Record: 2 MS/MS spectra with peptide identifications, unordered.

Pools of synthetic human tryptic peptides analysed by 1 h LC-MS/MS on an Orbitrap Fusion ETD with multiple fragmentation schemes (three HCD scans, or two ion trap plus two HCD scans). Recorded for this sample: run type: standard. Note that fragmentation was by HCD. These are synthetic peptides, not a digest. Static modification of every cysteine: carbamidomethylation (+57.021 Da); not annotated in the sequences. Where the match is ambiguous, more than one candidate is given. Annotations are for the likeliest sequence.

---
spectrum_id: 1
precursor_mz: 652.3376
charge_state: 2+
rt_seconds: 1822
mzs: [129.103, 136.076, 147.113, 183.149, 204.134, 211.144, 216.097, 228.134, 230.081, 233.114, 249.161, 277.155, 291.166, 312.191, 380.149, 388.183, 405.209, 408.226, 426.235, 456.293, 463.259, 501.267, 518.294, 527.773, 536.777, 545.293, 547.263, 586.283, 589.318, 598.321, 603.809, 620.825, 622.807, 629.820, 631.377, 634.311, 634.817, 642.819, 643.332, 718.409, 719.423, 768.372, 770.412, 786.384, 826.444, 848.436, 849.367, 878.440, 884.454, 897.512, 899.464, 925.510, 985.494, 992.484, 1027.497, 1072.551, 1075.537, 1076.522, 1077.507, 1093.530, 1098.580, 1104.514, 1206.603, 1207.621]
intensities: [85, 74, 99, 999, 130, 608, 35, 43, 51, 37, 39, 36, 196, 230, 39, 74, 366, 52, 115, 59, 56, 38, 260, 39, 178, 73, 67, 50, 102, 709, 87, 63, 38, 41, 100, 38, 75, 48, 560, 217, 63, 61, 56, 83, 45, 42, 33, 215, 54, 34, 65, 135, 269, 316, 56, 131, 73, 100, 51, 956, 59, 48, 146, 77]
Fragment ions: 129.103 (y1-H2O), 147.113 (y1), 183.149 (a2), 204.134 (y2), 211.144 (b2), 216.097 (int TN), 228.134 (int IN), 291.166 (y3), 312.191 (b3), 388.183 (y4-NH3), 405.209 (y4), 408.226 (b4-H2O), 426.235 (b4), 501.267 (y5-NH3), 518.294 (y5), 603.809 (y11++), 631.377 (y6), 643.332 (parent-H2O++), 718.409 (y7), 768.372 (b7-H2O), 786.384 (b7), 878.440 (y8), 899.464 (b8), 992.484 (y9), 1093.530 (y10)
Best hit: PLTNCSIINSGK
Est. probability: 99%
Other contenders: nothing close
PTMs: only the fixed ones
Elemental formula: C54H94N16O19S
Share of listed intensity explained: 64%
Cleavages seen: 11 of 11
Order not fixed by the main ion series: none

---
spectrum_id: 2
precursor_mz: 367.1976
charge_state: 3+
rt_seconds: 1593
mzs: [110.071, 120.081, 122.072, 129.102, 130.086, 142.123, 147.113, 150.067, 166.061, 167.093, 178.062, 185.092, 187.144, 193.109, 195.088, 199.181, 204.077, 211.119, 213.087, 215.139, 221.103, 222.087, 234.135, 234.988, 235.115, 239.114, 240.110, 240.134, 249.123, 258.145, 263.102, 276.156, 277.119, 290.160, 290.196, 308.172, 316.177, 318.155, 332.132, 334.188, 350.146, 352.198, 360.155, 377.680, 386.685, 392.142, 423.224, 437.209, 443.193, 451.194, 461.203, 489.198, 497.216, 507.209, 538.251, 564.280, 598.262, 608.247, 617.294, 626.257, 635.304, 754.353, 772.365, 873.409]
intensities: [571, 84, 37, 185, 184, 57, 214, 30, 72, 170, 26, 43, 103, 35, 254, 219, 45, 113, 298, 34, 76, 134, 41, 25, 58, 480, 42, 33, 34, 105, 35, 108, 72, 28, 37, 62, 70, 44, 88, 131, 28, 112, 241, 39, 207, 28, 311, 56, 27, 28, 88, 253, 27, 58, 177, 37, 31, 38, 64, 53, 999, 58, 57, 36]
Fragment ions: 110.071 (immonium H), 120.081 (immonium F), 129.102 (y1-H2O), 130.086 (y1-NH3), 147.113 (y1), 185.092 (int PD-CO), 187.144 (int IT-CO), 199.181 (a2), 211.119 (int TH-CO), 213.087 (int PD), 215.139 (int IT), 221.103 (int TH-H2O), 239.114 (int TH), 249.123 (int FE-CO), 258.145 (y2-H2O), 263.102 (int DF), 276.156 (y2), 277.119 (int FE), 318.155 (y5++), 334.188 (int ITH-H2O), 350.146 (int HPD), 352.198 (int ITH), 360.155 (int PDF), 377.680 (y6-H2O++), 386.685 (y6++), 423.224 (y3), 437.209 (y7++), 451.194 (int THPD), 489.198 (int PDFE), 497.216 (int HPDF), 538.251 (y4), 617.294 (y5-H2O), 635.304 (y5), 754.353 (y6-H2O), 772.365 (y6), 873.409 (y7)
Best hit: IITHPDFEK
Est. probability: 99%
Other contenders: nothing close
PTMs: none
Elemental formula: C51H78N12O15
Share of listed intensity explained: 77%
Cleavages seen: 7 of 8
Order not fixed by the main ion series: none